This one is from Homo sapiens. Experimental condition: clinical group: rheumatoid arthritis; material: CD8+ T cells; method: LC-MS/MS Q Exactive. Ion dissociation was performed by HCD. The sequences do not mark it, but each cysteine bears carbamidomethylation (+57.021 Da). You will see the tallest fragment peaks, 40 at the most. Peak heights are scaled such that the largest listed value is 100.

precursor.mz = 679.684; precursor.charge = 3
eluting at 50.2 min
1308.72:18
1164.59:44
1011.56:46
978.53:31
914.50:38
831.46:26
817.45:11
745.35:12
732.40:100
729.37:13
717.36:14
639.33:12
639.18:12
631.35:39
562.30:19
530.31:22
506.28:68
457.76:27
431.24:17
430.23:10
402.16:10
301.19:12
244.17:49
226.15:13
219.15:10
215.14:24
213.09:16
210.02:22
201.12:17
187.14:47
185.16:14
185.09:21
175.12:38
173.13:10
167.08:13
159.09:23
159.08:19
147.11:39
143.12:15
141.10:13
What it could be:
* KDDSWLKGEFVTTVQQR (confidence 99%)
Residues the ladder does not order: K1-L6, G8-E9
Assignments:
159.09	imm(W)
175.12	y1
430.23	int. TTVQ
431.24	y3
530.31	y4
631.35	y5
717.36	a6
732.40	y6
745.35	b6
831.46	y7
978.53	y8
1164.59	y10